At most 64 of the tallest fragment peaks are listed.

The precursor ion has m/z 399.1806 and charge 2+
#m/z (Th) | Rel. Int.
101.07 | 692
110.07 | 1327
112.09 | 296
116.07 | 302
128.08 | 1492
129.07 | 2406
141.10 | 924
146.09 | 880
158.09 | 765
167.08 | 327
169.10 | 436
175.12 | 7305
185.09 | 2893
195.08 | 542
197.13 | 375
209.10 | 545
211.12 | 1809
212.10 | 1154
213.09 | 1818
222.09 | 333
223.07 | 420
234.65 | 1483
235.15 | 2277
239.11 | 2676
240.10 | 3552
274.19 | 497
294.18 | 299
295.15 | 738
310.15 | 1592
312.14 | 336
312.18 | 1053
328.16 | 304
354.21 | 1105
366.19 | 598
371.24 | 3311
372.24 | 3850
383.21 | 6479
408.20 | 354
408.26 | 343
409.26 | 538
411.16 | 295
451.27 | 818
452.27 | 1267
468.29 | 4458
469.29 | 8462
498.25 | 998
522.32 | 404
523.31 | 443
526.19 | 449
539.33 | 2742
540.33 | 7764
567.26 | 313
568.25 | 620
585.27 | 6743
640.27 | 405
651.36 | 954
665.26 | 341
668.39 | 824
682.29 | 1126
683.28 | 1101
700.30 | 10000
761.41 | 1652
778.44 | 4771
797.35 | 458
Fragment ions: 110.07 is Imm-H, 112.09 is Imm-R-NH3, 158.09 is y1-NH3, 175.12 is y1, 185.09 is a2, 195.08 is b2-H2O, 213.09 is b2, 295.15 is y2-NH3, 366.19 is y3-NH3, 383.21 is y3, 411.16 is int DSAH, 567.26 is y5-H2O, 568.25 is y5-NH3, 585.27 is y5, 682.29 is y6-H2O, 683.28 is y6-NH3, 700.30 is y6, 797.35 is precursor
Possible sequences:
1. PDDSAHR, 0.45
2. DPDSAHR, 0.30
The peaks leave doubt about the order of one residue pair.

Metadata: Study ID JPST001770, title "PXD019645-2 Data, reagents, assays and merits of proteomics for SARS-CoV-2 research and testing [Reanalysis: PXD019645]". Enzyme used for proteolysis: trypsin. The instrument in this experiment was Orbitrap Fusion Lumos.